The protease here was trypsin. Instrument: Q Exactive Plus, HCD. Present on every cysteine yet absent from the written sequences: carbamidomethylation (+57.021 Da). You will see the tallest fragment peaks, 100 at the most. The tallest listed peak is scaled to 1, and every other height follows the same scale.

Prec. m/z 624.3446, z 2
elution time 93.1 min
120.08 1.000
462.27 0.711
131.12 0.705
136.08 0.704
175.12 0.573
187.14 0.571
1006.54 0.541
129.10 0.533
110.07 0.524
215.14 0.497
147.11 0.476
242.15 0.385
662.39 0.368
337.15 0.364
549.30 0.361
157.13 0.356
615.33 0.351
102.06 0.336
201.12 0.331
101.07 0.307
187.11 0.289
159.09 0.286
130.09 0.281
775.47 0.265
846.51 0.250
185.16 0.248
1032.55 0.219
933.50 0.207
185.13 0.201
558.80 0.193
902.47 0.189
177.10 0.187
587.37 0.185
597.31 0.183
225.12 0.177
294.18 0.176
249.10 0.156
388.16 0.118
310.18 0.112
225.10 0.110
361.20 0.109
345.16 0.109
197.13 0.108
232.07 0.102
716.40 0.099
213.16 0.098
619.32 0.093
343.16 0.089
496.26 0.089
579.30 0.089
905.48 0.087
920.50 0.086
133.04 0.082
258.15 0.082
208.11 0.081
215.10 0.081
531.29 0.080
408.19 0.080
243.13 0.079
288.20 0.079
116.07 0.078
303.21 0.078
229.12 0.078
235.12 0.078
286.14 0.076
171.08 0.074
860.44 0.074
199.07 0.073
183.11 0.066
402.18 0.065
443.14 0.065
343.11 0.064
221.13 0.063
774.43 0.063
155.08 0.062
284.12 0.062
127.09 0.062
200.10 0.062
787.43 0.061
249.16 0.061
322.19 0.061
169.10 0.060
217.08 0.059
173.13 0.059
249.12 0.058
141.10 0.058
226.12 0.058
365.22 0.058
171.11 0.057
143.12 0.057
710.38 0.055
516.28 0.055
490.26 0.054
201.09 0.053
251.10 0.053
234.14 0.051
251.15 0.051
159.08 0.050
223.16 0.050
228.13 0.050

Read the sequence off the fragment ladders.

The precursor's neutral mass is 1246.675 Da, given m/z 624.3446 and charge 2+.

In the y series, reading runs from the C-terminus and begins at water plus a proton (19.018):
y1 147.11: +128.09 = K
y2 294.18: +147.07 = F
y3 365.22: +71.04 = A
y4 462.27: +97.05 = P
y5 549.30: +87.03 = S
y6 662.39: +113.09 = L/I
y7 775.47: +113.08 = L/I
y8 846.51: +71.04 = A
y9 1006.54: +160.03 = C(+57.02)
Mass difference, last y ion to MH+: 241.14 = tentatively L/I + Q, order unknown

b series, read from the N-terminus, beginning at a proton (1.007):
b2 242.15: +241.14 = tentatively L/I + Q, order unknown
b3 402.18: +160.03 = C(+57.02)

Partial sequence: (241.14 Da)CALLSPAFK. Leu and Ile weigh the same, so both are written L.

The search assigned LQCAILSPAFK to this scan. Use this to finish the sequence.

241.14: LQ, 241.143 by calculation
Peptide mass: 1246.674 Da (calculated).

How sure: confident
Peak identities: 101.07: imm(Q) | 120.08: imm(F) | 129.10: y1-18 | 130.09: y1-17 | 133.04: imm(C(cam)) | 147.11: y1 | 225.12: b2-17 | 242.15: b2 | 294.18: y2 | 345.16: internal CAI | 365.22: y3 | 402.18: b3 | 462.27: y4 | 531.29: y5-18 | 549.30: y5 | 558.80: y10-18(2+) | 615.33: precursor-18(2+) | 662.39: y6 | 775.47: y7 | 846.51: y8 | 1006.54: y9